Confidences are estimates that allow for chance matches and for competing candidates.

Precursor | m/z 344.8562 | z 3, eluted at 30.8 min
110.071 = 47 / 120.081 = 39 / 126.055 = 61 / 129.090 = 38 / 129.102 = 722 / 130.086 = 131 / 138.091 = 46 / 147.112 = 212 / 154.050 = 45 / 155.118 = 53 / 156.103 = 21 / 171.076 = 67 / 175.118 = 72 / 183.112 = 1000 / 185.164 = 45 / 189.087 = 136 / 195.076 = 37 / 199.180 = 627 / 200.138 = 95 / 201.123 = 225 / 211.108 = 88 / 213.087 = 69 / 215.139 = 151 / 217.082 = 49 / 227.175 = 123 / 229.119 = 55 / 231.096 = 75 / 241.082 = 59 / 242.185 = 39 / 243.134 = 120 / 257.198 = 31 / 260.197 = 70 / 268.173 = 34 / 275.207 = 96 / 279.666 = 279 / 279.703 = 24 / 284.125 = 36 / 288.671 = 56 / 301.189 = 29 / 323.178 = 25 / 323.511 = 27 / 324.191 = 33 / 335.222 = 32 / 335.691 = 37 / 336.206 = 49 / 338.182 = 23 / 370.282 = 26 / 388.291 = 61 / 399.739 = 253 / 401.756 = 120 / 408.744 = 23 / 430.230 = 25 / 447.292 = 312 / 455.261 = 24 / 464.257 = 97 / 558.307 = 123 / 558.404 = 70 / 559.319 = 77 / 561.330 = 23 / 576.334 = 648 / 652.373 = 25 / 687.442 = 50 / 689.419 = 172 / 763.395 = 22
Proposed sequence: SEEEGLKLK (0.99)
PTMs: none
Precursor mass error: -3.0 ppm
Bond coverage: 6 of 8
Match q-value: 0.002
Protein match: Eukaryotic translation initiation factor 5B (Eif5b, A0A8C2LV21)
Protein positions: 275-283
Organism: Cricetulus griseus
Measured neutral mass: 1031.547 Da
Labelled peaks: 147.11 is y1, 260.20 is y2, 388.29 is y3, 558.40 is y5, 279.70 is y5 2+, 687.44 is y6, 408.74 is y7 2+, 217.08 is b2, 129.10 is y1-H2O, 130.09 is y1-NH3, 242.19 is y2-H2O, 370.28 is y3-H2O, 335.22 is y6-H2O 2+, 399.74 is y7-H2O 2+, 464.26 is y8-H2O 2+, 189.09 is a2

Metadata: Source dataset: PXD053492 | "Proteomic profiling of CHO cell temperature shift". Derived from Cricetulus griseus. Conditions of this sample: strain: CHO-K1 (monoclonal antibody producing); material: cells; medium: SFM-II; treatment: 37 °C (no shift). Protein digestion was performed with trypsin. For these measurements the instrument was Orbitrap Eclipse and fragmentation was done by HCD.